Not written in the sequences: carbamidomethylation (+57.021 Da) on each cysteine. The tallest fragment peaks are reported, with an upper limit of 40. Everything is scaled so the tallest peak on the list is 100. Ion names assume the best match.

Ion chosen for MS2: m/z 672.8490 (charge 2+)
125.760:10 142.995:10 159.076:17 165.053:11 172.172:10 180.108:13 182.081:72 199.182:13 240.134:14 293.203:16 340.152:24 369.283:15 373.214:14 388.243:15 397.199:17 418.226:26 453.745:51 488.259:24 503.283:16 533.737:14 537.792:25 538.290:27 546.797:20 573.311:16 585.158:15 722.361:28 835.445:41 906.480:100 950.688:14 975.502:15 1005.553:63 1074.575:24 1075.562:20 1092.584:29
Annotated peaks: 182.081 [y1]; 340.152 [y3]; 722.361 [b6]; 835.445 [b7]; 418.226 [b7(2+)]; 906.480 [b8]; 453.745 [b8(2+)]; 1005.553 [b9]; 503.283 [b9(2+)]; 1092.584 [b10]; 546.797 [b10(2+)]; 1074.575 [b10-18]; 1075.562 [b10-17]; 537.792 [b10-18(2+)]; 573.311 [b11-18(2+)]; 159.076 [int SA]; 538.290 [b10-18(2+) iso1]
Possible identities:
  LSHQQQLAVSAY	99%
PTMs: none
Share of listed intensity explained: 71%
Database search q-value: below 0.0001
From protein: Menaquinol-cytochrome c reductase cytochrome c subunit (qcrC, A0A0D8FWD7)
Organism: Ferrimicrobium acidiphilum
Observed mass: 1343.683 Da
Peptide ends: one end was not made by the enzyme
Residues the ladder does not order: L1-Q6

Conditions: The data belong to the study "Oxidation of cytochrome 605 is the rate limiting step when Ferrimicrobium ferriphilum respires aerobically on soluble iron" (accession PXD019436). The sample was taken from Ferrimicrobium acidiphilum DSM 19497. Sample conditions: strain: DSM 19497; material: cells. Proteins were cut into peptides with trypsin. Instrument: Orbitrap Fusion (fragmentation by HCD).